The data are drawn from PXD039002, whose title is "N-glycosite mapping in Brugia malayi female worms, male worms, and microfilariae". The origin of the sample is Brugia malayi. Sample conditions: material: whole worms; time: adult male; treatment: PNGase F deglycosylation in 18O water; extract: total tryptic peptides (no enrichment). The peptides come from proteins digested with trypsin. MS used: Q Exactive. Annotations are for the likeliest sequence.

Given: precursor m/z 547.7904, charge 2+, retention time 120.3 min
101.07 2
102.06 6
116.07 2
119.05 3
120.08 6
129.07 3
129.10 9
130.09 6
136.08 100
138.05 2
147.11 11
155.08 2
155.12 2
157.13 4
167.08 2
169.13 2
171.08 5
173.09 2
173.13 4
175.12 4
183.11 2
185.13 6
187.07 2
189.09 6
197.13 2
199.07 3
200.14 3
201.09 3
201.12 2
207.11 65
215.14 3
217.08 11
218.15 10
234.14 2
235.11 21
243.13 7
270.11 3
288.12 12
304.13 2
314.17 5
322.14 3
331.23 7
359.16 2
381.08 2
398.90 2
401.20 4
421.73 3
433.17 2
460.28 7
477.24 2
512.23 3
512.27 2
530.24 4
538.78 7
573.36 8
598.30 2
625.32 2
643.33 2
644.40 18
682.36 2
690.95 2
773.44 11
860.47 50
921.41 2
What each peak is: {"147.11": "y1", "218.15": "y2", "331.23": "y3", "460.28": "y4", "573.36": "y5", "644.40": "y6", "773.44": "y7", "860.47": "y8", "512.27": "y9^2+", "235.11": "b2", "322.14": "b3", "129.10": "y1-H2O", "130.09": "y1-NH3", "200.14": "y2-H2O", "201.12": "y2-NH3", "421.73": "y8-H2O^2+", "304.13": "b3-H2O", "433.17": "b4-H2O", "207.11": "a2", "538.78": "prec-H2O^2+", "157.13": "internal-AL-CO", "173.09": "internal-EA-CO", "185.13": "internal-AL", "189.09": "internal-SE-CO", "199.07": "internal-SE-H2O", "201.09": "internal-EA", "215.14": "internal-LE-CO", "217.08": "internal-SE", "243.13": "internal-LE", "270.11": "internal-SEA-H2O", "288.12": "internal-SEA", "314.17": "internal-EAL", "401.20": "internal-SEAL", "102.06": "imm(E)", "136.08": "imm(Y)"}
Candidate: AYSEALEIAK
Match confidence: almost certain
Modifications: none
Elemental formula: C49H79N11O17
Calculated mass: 1093.5655 Da
Measured neutral mass: 1093.566 Da